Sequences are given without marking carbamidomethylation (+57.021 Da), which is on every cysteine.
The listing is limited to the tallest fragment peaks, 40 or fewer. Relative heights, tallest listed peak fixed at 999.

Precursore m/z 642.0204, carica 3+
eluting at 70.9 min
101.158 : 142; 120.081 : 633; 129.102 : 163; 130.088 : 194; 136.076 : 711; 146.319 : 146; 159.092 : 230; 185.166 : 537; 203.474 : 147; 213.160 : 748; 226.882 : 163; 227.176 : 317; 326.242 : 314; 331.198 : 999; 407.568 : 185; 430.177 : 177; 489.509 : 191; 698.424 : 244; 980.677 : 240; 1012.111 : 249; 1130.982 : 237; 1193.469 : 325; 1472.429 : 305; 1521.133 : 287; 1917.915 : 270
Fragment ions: 331.198 [y3], 213.160 [b2], 326.242 [b3], 129.102 [y1-H2O], 130.088 [y1-NH3], 185.166 [a2], 159.092 [W immonium]
Peptide call: VLLLVTDLEQDAPWPSK
Probability correct: 60%
Precursor neutral mass: 1923.039 Da

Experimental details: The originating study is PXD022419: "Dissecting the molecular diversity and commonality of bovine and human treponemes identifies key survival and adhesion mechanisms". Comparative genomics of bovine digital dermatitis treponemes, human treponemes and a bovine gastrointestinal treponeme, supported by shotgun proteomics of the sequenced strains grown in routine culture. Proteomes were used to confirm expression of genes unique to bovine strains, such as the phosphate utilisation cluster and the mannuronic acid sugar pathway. Sample details: organism: Treponema pedis; material: cell pellet. The protein sample was treated with trypsin for digestion. Data were collected on Q Exactive.